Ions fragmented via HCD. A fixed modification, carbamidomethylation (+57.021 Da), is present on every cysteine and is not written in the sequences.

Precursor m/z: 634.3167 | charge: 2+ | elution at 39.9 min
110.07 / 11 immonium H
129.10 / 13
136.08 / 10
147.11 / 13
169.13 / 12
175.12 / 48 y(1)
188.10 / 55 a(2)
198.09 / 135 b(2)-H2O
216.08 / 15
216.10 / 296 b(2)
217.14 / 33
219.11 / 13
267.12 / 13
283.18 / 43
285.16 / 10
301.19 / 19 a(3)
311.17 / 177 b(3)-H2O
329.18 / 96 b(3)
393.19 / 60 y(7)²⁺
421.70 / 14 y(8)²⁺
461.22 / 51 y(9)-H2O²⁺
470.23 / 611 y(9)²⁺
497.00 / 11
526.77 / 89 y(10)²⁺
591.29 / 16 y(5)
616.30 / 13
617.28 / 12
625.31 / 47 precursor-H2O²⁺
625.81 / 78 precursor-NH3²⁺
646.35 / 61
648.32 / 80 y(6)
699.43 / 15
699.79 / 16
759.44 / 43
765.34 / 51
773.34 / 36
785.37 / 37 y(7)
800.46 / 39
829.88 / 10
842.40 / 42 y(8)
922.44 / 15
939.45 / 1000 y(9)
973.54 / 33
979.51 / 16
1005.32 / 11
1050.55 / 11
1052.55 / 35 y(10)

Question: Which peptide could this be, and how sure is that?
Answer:
* NTIPGHGGIMDR - near certain, 99%

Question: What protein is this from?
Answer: Phosphatidate cytidylyltransferase 1 (CDS1, Q92903), residues 388 to 399; the same sequence is also encoded elsewhere (other genes: 1).

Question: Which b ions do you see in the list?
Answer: b2 and b3.